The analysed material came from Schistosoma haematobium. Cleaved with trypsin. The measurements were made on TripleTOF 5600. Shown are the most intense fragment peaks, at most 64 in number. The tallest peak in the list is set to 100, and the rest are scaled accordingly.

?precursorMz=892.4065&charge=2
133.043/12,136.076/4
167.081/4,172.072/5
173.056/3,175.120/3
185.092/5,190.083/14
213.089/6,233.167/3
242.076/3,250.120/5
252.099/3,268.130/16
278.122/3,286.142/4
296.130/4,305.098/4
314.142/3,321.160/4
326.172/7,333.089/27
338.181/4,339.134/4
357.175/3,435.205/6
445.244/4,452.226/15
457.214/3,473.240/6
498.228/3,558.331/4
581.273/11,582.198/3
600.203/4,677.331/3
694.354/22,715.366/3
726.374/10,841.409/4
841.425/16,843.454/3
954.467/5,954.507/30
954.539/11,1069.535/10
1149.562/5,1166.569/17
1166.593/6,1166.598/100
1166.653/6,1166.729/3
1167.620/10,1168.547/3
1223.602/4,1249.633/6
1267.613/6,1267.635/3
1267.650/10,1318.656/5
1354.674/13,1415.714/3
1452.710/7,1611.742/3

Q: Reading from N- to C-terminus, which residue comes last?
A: Arginine, written R.

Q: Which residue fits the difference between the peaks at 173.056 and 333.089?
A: Gap: 160.033 | Match: cysteine (C) with carbamidomethylation | Residue mass: 160.031

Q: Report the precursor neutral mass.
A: 1782.798 Da, the result of (m/z minus 1.00728) times 2.

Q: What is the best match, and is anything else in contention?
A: DGC[Carbamidomethyl]PSTPDLFLENYR, confident

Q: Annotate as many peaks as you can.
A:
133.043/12 immonium C(cam),136.076/4 immonium Y
167.081/4 unknown,172.072/5 unknown
173.056/3 b(2),175.120/3 y(1)
185.092/5 unknown,190.083/14 unknown
213.089/6 unknown,233.167/3 unknown
242.076/3 unknown,250.120/5 unknown
252.099/3 unknown,268.130/16 int. PST-H2O
278.122/3 unknown,286.142/4 int. PST
296.130/4 unknown,305.098/4 unknown
314.142/3 unknown,321.160/4 y(2)-NH3
326.172/7 int. PDL,333.089/27 b(3)
338.181/4 y(2),339.134/4 unknown
357.175/3 unknown,435.205/6 y(3)-NH3
445.244/4 unknown,452.226/15 y(3)
457.214/3 unknown,473.240/6 int. PDLF
498.228/3 unknown,558.331/4 unknown
581.273/11 y(4),582.198/3 unknown
600.203/4 b(6)-H2O,677.331/3 y(5)-NH3
694.354/22 y(5),715.366/3 int. PDLFLE
726.374/10 y(12) 2+,841.409/4 unknown
841.425/16 y(6),843.454/3 unknown
954.467/5 unknown,954.507/30 y(7)
954.539/11 unknown,1069.535/10 y(8)
1149.562/5 y(9)-NH3,1166.569/17 unknown
1166.593/6 y(9),1166.598/100 unknown
1166.653/6 unknown,1166.729/3 unknown
1167.620/10 unknown,1168.547/3 unknown
1223.602/4 unknown,1249.633/6 y(10)-H2O
1267.613/6 unknown,1267.635/3 y(10)
1267.650/10 unknown,1318.656/5 unknown
1354.674/13 y(11),1415.714/3 unknown
1452.710/7 unknown,1611.742/3 y(13)

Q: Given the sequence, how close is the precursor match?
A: m/z (calc) = 892.4014; error = +5.7 ppm.